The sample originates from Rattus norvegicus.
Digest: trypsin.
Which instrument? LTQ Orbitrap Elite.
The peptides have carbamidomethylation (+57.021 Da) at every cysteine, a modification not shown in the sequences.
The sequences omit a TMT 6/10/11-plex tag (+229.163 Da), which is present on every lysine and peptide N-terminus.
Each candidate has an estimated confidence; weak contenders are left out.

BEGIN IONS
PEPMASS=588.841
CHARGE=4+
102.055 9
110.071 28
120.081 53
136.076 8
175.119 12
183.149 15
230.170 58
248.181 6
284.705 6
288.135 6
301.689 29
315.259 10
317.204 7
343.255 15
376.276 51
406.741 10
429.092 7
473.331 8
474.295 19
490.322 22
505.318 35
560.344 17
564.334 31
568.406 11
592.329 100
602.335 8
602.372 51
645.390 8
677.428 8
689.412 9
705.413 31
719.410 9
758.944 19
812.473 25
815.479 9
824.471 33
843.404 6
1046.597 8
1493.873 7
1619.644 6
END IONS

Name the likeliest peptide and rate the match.
#1 SAGFIPIKEDFSPEK, 99%

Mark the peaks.
102.055	imm(E)
120.081	imm(F)
230.170	tag ion
301.689	y3++
317.204	b1
376.276	y1
505.318	y2
564.334	a4
568.406	internal PIK
592.329	b4
602.335	internal KED
602.372	y3
689.412	y4
705.413	b5
719.410	y8++
758.944	b10++
812.473	internal PIKED
824.471	y10++

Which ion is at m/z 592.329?
You are looking at b4 at m/z 592.329, which corresponds to the first 4 residues (SAGF), charge 1+.

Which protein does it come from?
Microtubule-associated protein 1B (Map1b, P15205), residues 1454 to 1468.

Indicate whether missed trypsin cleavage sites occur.
1, after K8.